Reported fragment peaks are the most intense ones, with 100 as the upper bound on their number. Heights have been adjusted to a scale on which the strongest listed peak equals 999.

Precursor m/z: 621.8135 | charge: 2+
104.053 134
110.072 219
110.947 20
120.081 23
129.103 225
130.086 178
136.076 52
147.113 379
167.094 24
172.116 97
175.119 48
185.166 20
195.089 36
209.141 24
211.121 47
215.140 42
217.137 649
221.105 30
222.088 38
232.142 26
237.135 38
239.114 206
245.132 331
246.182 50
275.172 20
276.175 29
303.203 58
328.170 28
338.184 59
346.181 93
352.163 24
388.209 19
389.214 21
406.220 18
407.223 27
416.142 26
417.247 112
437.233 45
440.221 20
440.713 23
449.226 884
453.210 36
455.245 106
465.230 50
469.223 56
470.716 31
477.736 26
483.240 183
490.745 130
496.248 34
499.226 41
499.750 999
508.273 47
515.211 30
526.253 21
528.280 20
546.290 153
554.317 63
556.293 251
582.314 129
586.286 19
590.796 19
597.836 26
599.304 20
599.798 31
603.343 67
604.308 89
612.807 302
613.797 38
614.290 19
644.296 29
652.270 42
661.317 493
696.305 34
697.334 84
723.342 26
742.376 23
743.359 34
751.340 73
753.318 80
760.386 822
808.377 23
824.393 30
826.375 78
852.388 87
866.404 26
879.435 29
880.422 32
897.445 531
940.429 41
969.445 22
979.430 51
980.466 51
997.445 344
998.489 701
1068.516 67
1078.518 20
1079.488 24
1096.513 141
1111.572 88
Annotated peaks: y1 (147.113), y2 (246.182), y3 (303.203), y4 (417.247), y5 (546.290), y6 (661.317), y7 (760.386), y8 (897.445), y8++ (449.226), y9 (998.489), y9++ (499.750), y10 (1111.572), y10++ (556.293), b2 (245.132), b3 (346.181), b4 (483.240), b5 (582.314), b6 (697.334), b7 (826.375), b8 (940.429), b8++ (470.716), b9 (997.445), b9++ (499.226), b10 (1096.513), y1-H2O (129.103), y1-NH3 (130.086), y5-H2O (528.280), y6-NH3 (644.296), y7-H2O (742.376), y7-NH3 (743.359), y8-H2O (879.435), y8-NH3 (880.422), y8-H2O++ (440.221), y8-NH3++ (440.713), y9-H2O++ (490.745), b3-H2O (328.170), b4-H2O (465.230), b9-H2O (979.430), b10-NH3 (1079.488), a2 (217.137), a4 (455.245), a5 (554.317), a9 (969.445), a10 (1068.516), precursor-H2O++ (612.807), int HV-CO (209.141), int TH-CO (211.121), int LT (215.140), int TH-H2O (221.105), int HV (237.135), int TH (239.114), int THV (338.184), int HVD (352.163), int DENG (416.142), int THVD (453.210), imm M (104.053), imm H (110.072)
Proposed peptide: MLTHVDENGVK - high, 99%
Modifications: none
Formula: C52H87N15O18S
Calculated monoisotopic mass: 1241.6074 Da
Intensity explained: 86%
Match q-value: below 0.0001
Measured neutral mass: 1241.612 Da
Order not shown by the fragments: none

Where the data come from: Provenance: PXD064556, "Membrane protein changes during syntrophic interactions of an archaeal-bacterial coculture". The study covers Nitratidesulfovibrio vulgaris str. Hildenborough and Methanococcus maripaludis S2. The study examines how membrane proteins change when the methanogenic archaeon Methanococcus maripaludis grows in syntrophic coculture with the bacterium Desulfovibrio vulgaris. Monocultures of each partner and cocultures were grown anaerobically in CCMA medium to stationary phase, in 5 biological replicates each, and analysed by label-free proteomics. The sample: treatment: monoculture; material: whole cells; medium: CCMA medium, anaerobic, 37 °C; time: stationary phase. Proteins were digested with trypsin. Instrument: Orbitrap Exploris 480 (fragmentation by HCD).